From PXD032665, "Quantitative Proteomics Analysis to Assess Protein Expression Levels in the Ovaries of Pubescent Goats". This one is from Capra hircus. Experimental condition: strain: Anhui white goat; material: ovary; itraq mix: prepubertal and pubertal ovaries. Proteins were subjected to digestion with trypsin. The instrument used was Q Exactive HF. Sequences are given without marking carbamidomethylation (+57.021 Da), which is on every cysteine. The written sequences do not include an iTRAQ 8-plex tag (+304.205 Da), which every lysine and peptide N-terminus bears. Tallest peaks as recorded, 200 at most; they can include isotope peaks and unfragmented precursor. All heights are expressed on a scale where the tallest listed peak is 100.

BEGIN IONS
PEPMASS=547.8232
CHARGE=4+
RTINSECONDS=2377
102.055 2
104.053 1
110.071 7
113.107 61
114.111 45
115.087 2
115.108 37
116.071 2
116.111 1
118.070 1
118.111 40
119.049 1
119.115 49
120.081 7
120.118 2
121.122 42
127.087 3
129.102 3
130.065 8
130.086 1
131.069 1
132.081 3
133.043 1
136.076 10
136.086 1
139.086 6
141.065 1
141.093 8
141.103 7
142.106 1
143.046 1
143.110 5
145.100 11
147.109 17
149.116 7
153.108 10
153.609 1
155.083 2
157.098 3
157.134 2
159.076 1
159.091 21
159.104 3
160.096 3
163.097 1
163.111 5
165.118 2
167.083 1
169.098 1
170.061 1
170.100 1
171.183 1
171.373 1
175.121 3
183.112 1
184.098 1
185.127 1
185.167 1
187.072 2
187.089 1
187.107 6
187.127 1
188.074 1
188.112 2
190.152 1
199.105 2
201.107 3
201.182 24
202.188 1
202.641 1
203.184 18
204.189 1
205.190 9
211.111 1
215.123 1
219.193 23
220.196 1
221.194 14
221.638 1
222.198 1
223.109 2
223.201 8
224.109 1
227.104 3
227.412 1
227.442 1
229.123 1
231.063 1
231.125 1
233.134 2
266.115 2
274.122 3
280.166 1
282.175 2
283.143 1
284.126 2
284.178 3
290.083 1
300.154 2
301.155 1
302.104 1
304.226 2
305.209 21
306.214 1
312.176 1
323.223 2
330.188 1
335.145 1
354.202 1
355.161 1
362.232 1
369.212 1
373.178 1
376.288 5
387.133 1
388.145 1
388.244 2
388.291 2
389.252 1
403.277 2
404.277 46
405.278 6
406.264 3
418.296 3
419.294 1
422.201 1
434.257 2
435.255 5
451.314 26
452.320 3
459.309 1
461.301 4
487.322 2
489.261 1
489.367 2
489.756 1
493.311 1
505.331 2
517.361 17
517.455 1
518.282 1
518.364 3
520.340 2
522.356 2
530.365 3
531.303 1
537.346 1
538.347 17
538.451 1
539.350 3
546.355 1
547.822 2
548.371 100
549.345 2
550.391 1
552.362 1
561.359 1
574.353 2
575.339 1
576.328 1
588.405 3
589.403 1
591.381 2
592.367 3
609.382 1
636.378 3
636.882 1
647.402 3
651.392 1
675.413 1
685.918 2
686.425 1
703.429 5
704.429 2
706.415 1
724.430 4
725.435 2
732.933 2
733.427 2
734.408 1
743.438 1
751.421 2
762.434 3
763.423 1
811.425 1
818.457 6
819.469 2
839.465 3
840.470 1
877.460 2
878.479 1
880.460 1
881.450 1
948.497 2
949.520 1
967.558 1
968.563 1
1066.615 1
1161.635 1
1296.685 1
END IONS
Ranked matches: {"VIADN[Deamidated]VKDWSK": "99%"}
PTMs: deamidation on N5
Molecular formula: C78[13C]21H162N23[15N]3O28
Calculated mass: 2187.2667 Da
Explained intensity: 48%
Cleavages seen: 10 of 10
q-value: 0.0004
Measured neutral mass: 2187.264 Da
Order not shown by the fragments: none
Fragment ions:
reporter 113.107
reporter 114.111
reporter 115.108
reporter 116.111
reporter 118.111
reporter 119.115
reporter 120.118
reporter 121.122
imm(W) 159.091
imm(W)+i 160.096
int IAD 300.154
y3-17^2 354.202
a1 376.288
b1 404.277
b1+i 405.278
y1 451.314
y1+i 452.320
a2 489.367
b2 517.361
b2+i 518.364
y2-18 520.340
y2 538.347
y2+i 539.350
parent^4 547.822
b3 588.405
b3+i 589.403
y5^2 636.378
y5^2+i 636.882
int N[Deamidated]VK 647.402
b7^2 675.413
y6^2 685.918
y6^2+i 686.425
b4 703.429
b4+i 704.429
y3-18 706.415
y3 724.430
y3+i 725.435
b8^2 732.933
y7^2 743.438
int DN[Deamidated]VK 762.434
b5 818.457
y4 839.465
y4+i 840.470